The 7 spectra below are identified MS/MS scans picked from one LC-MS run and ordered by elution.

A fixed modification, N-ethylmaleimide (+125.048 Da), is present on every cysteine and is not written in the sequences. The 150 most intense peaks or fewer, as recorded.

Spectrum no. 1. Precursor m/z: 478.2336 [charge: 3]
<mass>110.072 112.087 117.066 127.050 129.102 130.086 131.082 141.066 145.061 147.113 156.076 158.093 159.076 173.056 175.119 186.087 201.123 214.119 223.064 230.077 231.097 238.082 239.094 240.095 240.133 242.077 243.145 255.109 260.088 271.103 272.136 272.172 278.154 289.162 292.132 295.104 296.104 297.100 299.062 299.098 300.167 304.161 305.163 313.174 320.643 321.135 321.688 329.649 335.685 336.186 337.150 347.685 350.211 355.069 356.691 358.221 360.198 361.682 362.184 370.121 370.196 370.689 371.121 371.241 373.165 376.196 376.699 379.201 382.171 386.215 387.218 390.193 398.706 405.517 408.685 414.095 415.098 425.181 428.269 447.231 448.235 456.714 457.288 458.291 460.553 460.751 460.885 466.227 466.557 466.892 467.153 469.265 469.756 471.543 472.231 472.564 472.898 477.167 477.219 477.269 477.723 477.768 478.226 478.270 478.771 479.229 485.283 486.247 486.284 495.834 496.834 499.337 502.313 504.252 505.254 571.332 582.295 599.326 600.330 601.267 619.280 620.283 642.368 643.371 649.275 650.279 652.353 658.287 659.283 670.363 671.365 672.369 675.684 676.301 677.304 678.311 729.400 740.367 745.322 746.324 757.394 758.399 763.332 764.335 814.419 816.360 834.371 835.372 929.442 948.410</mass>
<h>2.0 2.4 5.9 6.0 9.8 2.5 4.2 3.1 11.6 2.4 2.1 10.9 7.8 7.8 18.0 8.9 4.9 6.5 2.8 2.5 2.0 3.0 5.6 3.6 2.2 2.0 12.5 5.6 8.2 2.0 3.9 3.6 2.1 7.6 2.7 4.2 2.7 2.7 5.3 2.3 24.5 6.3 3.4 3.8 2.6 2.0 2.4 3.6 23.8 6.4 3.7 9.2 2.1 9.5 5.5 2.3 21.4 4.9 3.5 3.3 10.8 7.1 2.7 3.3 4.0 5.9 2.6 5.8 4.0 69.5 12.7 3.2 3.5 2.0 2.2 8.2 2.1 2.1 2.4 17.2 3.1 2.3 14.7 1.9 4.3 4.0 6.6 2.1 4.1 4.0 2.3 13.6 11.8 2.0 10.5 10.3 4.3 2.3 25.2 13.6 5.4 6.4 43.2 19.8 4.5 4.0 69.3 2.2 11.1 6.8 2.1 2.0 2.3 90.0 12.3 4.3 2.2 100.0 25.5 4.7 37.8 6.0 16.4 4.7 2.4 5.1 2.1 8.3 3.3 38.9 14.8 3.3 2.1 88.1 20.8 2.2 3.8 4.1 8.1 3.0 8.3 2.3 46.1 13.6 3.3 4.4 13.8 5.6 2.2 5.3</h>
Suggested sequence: RSAAVNASGDGSANR
Estimated confidence: confident
Chemical formula: C54H93N23O23
Protein: HECT-type E3 ubiquitin transferase (HUWE1, X2JF73)
Taxon: Drosophila melanogaster
Order taken from the database: R1-A3
Labelled peaks: {"175.12": "y1", "289.16": "y2", "360.20": "y3", "447.23": "y4", "504.25": "y5", "619.28": "y6", "676.30": "y7", "763.33": "y8", "382.17": "y8++", "834.37": "y9", "948.41": "y10", "158.09": "b3++", "386.22": "b4", "485.28": "b5", "243.15": "b5++", "599.33": "b6", "300.17": "b6++", "670.36": "b7", "335.69": "b7++", "757.39": "b8", "379.20": "b8++", "814.42": "b9", "929.44": "b10", "272.14": "y2-NH3", "601.27": "y6-H2O", "658.29": "y7-H2O", "329.65": "y7-H2O++", "745.32": "y8-H2O", "373.17": "y8-H2O++", "816.36": "y9-H2O", "408.69": "y9-H2O++", "582.30": "b6-NH3", "652.35": "b7-H2O", "740.37": "b8-NH3", "370.20": "b8-H2O++", "370.69": "b8-NH3++", "398.71": "b9-H2O++", "456.71": "b10-NH3++", "358.22": "a4", "457.29": "a5", "571.33": "a6", "642.37": "a7", "729.40": "a8", "472.23": "parent-H2O+++", "117.07": "int(SG-CO)", "127.05": "int(SG-H2O)", "131.08": "int(SA-CO)", "141.07": "int(SA-H2O)", "145.06": "int(SG)", "159.08": "int(SA)", "173.06": "int(GD)", "186.09": "int(NA)", "214.12": "int(VN)", "230.08": "int(GDG)", "242.08": "int(SGD-H2O)", "260.09": "int(SGD)", "112.09": "imm R-NH3", "336.19": "b7++ M+1", "387.22": "b4 M+1", "448.24": "y4 M+1", "458.29": "a5 M+1", "472.56": "parent-H2O+++ M+1", "472.90": "parent-H2O+++ M+2", "486.28": "b5 M+1", "505.25": "y5 M+1", "600.33": "b6 M+1", "620.28": "y6 M+1", "643.37": "a7 M+1", "671.37": "b7 M+1", "672.37": "b7 M+2", "677.30": "y7 M+1", "678.31": "y7 M+2", "746.32": "y8-H2O M+1", "758.40": "b8 M+1", "764.34": "y8 M+1", "835.37": "y9 M+1"}

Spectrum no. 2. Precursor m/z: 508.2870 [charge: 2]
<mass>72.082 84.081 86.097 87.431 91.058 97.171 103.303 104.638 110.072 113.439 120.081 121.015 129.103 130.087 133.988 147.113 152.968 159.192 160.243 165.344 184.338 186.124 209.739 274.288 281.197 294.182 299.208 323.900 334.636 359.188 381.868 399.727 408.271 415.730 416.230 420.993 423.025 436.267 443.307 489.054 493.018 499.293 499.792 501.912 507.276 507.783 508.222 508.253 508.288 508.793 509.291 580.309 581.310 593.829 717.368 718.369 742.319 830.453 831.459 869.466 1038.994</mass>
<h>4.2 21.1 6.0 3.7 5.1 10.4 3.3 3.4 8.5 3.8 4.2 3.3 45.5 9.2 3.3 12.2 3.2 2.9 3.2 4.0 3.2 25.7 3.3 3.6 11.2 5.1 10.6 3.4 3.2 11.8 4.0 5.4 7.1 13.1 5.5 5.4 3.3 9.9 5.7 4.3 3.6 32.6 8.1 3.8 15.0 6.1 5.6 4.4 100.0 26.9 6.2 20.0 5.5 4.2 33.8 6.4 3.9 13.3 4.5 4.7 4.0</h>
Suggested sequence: GKIHGTQFK
Estimated confidence: confident
Chemical formula: C46H74N14O12
Order taken from the database: G1-K2, G5-Q7
Labelled peaks: {"147.11": "y1", "294.18": "y2", "580.31": "y5", "717.37": "y6", "359.19": "y6++", "830.45": "y7", "415.73": "y7++", "186.12": "b2", "299.21": "b3", "436.27": "b4", "869.47": "b8", "129.10": "y1-H2O", "130.09": "y1-NH3", "281.20": "b3-H2O", "408.27": "a4", "508.29": "parent++", "84.08": "imm K-NH3", "86.10": "imm L/I", "110.07": "imm H", "120.08": "imm F", "416.23": "y7++ M+1", "508.79": "parent++ M+1", "509.29": "parent++ M+2", "581.31": "y5 M+1", "718.37": "y6 M+1", "831.46": "y7 M+1"}

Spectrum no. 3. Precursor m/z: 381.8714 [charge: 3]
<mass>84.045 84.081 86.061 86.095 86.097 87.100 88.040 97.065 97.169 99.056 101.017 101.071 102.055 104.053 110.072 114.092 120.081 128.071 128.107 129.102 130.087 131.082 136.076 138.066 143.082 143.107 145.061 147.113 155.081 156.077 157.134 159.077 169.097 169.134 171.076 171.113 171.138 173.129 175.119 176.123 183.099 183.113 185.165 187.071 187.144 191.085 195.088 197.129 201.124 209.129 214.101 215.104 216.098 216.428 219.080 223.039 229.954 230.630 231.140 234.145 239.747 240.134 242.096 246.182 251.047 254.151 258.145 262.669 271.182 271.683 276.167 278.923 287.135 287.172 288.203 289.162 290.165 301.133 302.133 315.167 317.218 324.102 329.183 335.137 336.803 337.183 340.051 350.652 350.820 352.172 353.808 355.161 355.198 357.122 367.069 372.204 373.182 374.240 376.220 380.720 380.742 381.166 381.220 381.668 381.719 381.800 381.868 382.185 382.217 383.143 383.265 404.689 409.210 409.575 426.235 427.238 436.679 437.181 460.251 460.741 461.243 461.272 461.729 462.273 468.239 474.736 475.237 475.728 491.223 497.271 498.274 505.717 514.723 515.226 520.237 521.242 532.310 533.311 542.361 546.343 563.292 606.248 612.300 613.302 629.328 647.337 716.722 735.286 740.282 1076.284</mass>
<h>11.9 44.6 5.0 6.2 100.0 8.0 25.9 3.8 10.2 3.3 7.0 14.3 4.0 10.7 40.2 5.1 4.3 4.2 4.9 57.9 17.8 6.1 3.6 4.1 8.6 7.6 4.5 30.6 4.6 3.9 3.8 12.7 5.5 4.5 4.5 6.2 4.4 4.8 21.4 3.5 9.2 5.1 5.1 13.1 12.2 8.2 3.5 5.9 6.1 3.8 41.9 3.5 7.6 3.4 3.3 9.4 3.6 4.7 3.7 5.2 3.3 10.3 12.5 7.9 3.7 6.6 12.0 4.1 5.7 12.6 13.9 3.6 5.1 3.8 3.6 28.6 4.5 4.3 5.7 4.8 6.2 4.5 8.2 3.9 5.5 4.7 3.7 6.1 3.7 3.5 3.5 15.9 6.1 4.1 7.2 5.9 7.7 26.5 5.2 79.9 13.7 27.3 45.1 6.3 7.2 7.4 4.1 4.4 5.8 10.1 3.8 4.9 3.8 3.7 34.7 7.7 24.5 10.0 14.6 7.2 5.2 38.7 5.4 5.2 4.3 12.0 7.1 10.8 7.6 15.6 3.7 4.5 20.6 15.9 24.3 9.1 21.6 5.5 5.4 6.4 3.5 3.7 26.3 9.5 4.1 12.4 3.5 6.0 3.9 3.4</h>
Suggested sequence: KEPAADASGAVK
Estimated confidence: confident
Chemical formula: C48H82N14O18
Order taken from the database: K1-E2
Labelled peaks: {"147.11": "y1", "246.18": "y2", "317.22": "y3", "374.24": "y4", "461.27": "y5", "231.14": "y5++", "532.31": "y6", "647.34": "y7", "258.15": "b2", "355.20": "b3", "426.24": "b4", "497.27": "b5", "612.30": "b6", "129.10": "y1-H2O", "130.09": "y1-NH3", "629.33": "y7-H2O", "315.17": "y7-H2O++", "240.13": "b2-H2O", "169.10": "b3-H2O++", "409.21": "b4-NH3", "216.10": "int(ASG)", "287.14": "int(ASGA)", "355.16": "int(PAAD)", "84.05": "imm E-H2O", "84.08": "imm K-NH3", "88.04": "imm D", "102.06": "imm E", "427.24": "b4 M+1", "462.27": "y5 M+1", "498.27": "b5 M+1", "533.31": "y6 M+1", "613.30": "b6 M+1"}

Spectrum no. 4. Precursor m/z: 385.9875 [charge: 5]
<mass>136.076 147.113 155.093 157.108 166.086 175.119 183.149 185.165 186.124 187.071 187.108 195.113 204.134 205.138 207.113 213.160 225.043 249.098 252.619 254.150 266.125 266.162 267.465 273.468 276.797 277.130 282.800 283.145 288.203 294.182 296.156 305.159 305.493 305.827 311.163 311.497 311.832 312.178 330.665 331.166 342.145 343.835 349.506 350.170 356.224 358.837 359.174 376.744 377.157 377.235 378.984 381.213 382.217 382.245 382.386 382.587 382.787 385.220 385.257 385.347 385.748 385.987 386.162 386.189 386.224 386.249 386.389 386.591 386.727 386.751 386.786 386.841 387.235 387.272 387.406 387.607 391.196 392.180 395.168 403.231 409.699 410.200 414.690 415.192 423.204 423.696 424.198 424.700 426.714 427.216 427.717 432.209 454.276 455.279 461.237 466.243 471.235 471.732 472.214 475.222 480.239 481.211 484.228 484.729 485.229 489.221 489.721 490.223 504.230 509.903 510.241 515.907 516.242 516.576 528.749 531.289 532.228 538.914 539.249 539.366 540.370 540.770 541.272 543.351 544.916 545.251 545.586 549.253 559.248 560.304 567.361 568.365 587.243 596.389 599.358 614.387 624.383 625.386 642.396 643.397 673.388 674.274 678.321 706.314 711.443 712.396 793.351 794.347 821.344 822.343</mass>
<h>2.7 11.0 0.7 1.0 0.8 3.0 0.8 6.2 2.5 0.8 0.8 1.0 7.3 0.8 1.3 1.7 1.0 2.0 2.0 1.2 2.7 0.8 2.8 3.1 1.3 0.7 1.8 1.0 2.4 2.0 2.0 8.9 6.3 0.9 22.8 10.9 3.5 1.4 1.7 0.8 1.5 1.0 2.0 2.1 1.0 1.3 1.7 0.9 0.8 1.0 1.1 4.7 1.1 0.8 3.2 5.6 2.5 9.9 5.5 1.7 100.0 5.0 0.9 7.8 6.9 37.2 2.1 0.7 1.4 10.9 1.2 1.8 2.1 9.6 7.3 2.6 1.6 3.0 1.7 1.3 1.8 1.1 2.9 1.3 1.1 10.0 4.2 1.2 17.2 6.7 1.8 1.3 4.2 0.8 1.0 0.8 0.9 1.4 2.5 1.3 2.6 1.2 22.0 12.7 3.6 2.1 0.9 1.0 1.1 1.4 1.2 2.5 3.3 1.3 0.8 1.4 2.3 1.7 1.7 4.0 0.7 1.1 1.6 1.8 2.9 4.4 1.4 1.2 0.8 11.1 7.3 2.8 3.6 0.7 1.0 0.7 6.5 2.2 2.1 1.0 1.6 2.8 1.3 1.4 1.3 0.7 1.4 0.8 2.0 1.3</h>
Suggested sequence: HQEHKGEIDAREDSFK
Estimated confidence: confident
Chemical formula: C81H124N26O29
Protein: Spectrin alpha chain (alpha-Spec, P13395)
Taxon: Drosophila melanogaster
Order taken from the database: H1-Q2, R11-D13
Labelled peaks: {"147.11": "y1", "294.18": "y2", "381.21": "y3", "391.20": "y6++", "426.71": "y7++", "484.23": "y8++", "540.77": "y9++", "266.13": "b2", "395.17": "b3", "532.23": "b4", "330.67": "b5++", "359.17": "b6++", "423.70": "b7++", "282.80": "b7+++", "480.24": "b8++", "358.84": "b9+++", "515.91": "b13+++", "544.92": "b14+++", "475.22": "y8-H2O++", "249.10": "b2-NH3", "377.16": "b3-H2O", "350.17": "b6-H2O++", "414.69": "b7-H2O++", "471.24": "b8-H2O++", "528.75": "b9-H2O++", "504.23": "a4", "382.39": "parent-H2O^5", "382.59": "parent-NH3^5", "385.99": "parent^5", "472.21": "int(DARE)", "331.17": "b5++ M+1", "382.22": "y3 M+1", "382.79": "parent-NH3^5 M+1", "386.19": "parent^5 M+1", "386.39": "parent^5 M+2", "386.59": "parent^5 M+3", "415.19": "b7-H2O++ M+1", "424.20": "b7++ M+1", "424.70": "b7++ M+2", "427.22": "y7++ M+1", "427.72": "y7++ M+2", "484.73": "y8++ M+1", "485.23": "y8++ M+2", "516.24": "b13+++ M+1", "516.58": "b13+++ M+2", "545.25": "b14+++ M+1", "545.59": "b14+++ M+2"}

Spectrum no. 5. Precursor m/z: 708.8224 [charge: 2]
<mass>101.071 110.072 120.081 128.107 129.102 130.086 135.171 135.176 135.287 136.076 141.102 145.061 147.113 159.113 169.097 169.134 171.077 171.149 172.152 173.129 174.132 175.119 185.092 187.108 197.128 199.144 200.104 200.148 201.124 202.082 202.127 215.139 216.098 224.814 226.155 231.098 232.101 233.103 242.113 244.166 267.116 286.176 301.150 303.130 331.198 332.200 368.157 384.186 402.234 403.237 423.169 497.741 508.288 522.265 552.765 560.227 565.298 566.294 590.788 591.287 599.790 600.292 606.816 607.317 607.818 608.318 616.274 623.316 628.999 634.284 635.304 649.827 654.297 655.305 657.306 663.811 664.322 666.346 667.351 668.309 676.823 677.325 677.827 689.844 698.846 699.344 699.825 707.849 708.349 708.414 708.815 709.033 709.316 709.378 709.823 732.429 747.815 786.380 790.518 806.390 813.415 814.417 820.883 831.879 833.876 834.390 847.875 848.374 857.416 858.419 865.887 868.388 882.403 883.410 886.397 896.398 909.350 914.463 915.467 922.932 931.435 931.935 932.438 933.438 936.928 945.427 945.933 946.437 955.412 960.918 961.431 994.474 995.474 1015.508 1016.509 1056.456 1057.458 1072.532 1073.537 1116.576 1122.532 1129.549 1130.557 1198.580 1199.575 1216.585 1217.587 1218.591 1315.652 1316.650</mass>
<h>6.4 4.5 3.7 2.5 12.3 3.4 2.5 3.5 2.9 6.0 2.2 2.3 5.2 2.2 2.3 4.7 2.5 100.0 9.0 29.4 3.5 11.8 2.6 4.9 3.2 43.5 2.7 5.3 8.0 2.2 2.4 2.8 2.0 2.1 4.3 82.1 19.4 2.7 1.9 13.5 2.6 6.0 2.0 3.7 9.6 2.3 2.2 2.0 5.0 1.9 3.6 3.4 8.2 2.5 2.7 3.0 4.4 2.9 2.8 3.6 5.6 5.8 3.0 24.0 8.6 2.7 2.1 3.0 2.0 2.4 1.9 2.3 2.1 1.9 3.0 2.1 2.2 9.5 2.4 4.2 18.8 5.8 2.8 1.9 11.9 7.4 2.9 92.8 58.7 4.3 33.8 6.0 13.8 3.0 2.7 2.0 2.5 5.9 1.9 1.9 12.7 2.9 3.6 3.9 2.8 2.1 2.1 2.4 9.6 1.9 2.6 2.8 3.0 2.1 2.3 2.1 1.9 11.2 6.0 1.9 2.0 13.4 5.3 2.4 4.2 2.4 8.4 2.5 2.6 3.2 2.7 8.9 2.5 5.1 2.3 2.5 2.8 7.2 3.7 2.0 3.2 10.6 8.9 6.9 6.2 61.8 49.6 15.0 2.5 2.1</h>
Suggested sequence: M[Oxidation]FQHAYDGYLR
Estimated confidence: probable
Chemical formula: C64H89N17O18S
Protein: alpha-1,2-Mannosidase (Edem1, M9PG98)
Taxon: Drosophila melanogaster
Order taken from the database: G8-L10
Labelled peaks: {"175.12": "y1", "508.29": "y4", "623.32": "y5", "786.38": "y6", "857.42": "y7", "994.47": "y8", "497.74": "y8++", "1122.53": "y9", "635.30": "y10++", "423.17": "b3", "560.23": "b4", "909.35": "b7", "552.77": "y9-H2O++", "267.12": "a2", "676.82": "parent-CH4SO++", "101.07": "imm Q", "110.07": "imm H", "120.08": "imm F", "136.08": "imm Y", "677.33": "parent-CH4SO++ M+1", "677.83": "parent-CH4SO++ M+2", "858.42": "y7 M+1", "995.47": "y8 M+1"}
Probably mixed in: VVSGGTTFTYASPK, charge 2, m/z 707.87; its peaks: y1 147.11, b2 199.14, y2 244.17, b3 286.18, y3 331.20, y4 402.23, y5 565.30, y6 666.35, y7 813.42, y8 914.46, y9 1015.51, y10 1072.53, y11 1129.55, y12 1216.59, y13 1315.65

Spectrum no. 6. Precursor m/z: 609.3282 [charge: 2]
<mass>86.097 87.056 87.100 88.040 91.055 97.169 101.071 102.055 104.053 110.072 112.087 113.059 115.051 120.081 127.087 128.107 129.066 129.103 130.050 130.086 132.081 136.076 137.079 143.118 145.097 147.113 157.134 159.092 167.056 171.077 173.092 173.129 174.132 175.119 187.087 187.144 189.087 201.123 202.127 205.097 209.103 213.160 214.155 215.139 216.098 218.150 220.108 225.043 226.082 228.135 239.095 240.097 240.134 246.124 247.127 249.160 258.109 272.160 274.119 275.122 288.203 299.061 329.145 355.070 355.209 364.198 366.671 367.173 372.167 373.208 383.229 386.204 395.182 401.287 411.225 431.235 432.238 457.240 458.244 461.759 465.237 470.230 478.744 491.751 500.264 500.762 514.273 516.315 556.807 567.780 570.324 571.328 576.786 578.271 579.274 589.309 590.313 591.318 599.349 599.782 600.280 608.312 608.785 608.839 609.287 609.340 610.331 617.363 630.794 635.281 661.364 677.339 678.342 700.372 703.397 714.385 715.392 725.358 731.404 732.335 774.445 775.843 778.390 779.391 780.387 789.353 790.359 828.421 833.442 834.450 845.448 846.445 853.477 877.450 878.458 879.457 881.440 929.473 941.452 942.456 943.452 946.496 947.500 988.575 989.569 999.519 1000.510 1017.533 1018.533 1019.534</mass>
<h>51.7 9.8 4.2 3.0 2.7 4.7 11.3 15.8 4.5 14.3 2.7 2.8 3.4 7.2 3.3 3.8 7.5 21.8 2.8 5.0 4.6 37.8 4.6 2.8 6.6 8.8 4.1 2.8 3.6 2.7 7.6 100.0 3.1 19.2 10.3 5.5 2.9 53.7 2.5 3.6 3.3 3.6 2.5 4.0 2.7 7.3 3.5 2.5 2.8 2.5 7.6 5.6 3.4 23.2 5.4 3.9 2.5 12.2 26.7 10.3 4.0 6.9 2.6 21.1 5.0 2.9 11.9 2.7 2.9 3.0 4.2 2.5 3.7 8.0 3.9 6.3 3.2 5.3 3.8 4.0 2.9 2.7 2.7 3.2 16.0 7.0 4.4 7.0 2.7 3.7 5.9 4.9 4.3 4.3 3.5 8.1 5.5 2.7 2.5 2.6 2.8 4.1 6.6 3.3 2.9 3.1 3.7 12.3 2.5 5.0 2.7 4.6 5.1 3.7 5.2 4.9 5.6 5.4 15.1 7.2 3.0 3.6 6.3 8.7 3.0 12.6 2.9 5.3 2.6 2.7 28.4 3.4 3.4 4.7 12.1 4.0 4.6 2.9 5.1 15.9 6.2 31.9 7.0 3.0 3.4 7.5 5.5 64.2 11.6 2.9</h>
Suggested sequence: SIATNNTDLLR
Estimated confidence: confident
Chemical formula: C50H88N16O19
Protein: Integrator complex subunit 3 (IntS3, Q7PLS8)
Taxon: Drosophila melanogaster
Order taken from the database: S1-I2
Labelled peaks: {"175.12": "y1", "288.20": "y2", "401.29": "y3", "516.32": "y4", "617.36": "y5", "731.40": "y6", "845.45": "y7", "946.50": "y8", "1017.53": "y9", "201.12": "b2", "272.16": "b3", "373.21": "b4", "599.35": "y5-H2O", "714.39": "y6-NH3", "828.42": "y7-NH3", "929.47": "y8-NH3", "465.24": "y8-NH3++", "999.52": "y9-H2O", "1000.51": "y9-NH3", "500.26": "y9-H2O++", "556.81": "y10-H2O++", "173.13": "a2", "145.10": "int(AT-CO)", "173.09": "int(AT)", "216.10": "int(TN)", "86.10": "imm L/I", "87.06": "imm N", "88.04": "imm D", "112.09": "imm R-NH3", "87.10": "imm L/I M+1", "174.13": "a2 M+1", "202.13": "b2 M+1", "500.76": "y9-H2O++ M+1", "846.45": "y7 M+1", "947.50": "y8 M+1", "1018.53": "y9 M+1", "1019.53": "y9 M+2"}

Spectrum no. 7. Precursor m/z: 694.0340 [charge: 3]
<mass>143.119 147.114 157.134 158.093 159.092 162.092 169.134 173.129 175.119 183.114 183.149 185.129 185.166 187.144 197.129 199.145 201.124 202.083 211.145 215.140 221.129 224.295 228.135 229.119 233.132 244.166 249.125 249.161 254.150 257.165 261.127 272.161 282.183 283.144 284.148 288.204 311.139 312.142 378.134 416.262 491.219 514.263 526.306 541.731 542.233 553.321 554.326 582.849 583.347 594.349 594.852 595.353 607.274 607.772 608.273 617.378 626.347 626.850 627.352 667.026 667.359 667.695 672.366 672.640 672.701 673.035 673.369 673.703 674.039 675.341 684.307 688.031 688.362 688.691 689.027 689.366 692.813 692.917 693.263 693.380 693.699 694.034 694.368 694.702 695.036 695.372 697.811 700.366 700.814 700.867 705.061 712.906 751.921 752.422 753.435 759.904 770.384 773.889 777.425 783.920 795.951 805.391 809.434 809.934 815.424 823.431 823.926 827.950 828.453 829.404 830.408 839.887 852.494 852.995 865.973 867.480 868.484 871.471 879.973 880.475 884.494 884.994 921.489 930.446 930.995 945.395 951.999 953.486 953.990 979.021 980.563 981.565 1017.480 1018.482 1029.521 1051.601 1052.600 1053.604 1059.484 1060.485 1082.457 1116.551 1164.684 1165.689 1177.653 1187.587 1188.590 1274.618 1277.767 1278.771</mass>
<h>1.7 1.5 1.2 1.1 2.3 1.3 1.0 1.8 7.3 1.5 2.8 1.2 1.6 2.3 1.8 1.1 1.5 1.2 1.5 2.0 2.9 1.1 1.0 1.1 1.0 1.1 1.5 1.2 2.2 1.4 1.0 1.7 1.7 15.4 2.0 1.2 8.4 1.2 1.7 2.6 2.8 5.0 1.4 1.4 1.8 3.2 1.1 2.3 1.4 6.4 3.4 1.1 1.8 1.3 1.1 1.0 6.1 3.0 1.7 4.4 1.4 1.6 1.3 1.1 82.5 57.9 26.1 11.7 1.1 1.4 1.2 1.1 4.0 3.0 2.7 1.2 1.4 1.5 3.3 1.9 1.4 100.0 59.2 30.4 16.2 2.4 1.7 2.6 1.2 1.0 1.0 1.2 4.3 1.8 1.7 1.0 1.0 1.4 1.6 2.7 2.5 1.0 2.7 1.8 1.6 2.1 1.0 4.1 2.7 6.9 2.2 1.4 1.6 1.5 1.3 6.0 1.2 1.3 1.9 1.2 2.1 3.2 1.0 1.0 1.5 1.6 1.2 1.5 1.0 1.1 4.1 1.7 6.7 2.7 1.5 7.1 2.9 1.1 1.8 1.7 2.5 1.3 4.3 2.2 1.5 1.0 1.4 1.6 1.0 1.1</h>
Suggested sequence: RLEDLSDSIVRDFVLM[Oxidation]R
Estimated confidence: confident
Chemical formula: C89H150N26O29S
Protein: Transmembrane emp24 domain-containing protein bai (bai, Q8SXY6)
Taxon: Drosophila melanogaster
Order taken from the database: R1-D4, L5-D7, S8-I9, V10-D12
Labelled peaks: {"175.12": "y1", "626.35": "y10++", "783.92": "y13++", "514.26": "b4", "829.40": "b7", "1029.52": "b9", "700.37": "b12++", "773.89": "b13++", "823.43": "b14++", "879.97": "b15++", "953.49": "b16++", "158.09": "y1-NH3", "617.38": "y5-CH4SO", "594.35": "y10-CH4SO++", "675.34": "y11-NH3++", "751.92": "y13-CH4SO++", "249.13": "b4-NH3++", "672.70": "parent-CH4SO+++", "688.03": "parent-H2O+++", "688.36": "parent-NH3+++", "694.03": "parent+++", "594.85": "y10-CH4SO++ M+1", "595.35": "y10-CH4SO++ M+2", "626.85": "y10++ M+1", "627.35": "y10++ M+2", "673.04": "parent-CH4SO+++ M+1", "673.37": "parent-CH4SO+++ M+2", "673.70": "parent-CH4SO+++ M+3", "688.69": "parent-NH3+++ M+1", "689.03": "parent-NH3+++ M+2", "689.37": "parent-NH3+++ M+3", "694.37": "parent+++ M+1", "694.70": "parent+++ M+2", "695.04": "parent+++ M+3", "700.87": "b12++ M+1", "752.42": "y13-CH4SO++ M+1", "823.93": "b14++ M+1", "830.41": "b7 M+1", "880.48": "b15++ M+1", "953.99": "b16++ M+1"}

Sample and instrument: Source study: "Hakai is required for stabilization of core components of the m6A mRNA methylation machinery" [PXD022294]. The sample is from Drosophila melanogaster. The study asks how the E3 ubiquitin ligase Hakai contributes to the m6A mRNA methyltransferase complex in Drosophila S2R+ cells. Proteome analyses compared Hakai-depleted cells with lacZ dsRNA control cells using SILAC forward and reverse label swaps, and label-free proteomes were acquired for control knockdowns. The sample: strain: S2R+; material: cells; genotype: control knockdown (lacZ dsRNA). The proteins underwent trypsin digestion. Measured on Q Exactive Plus (HCD).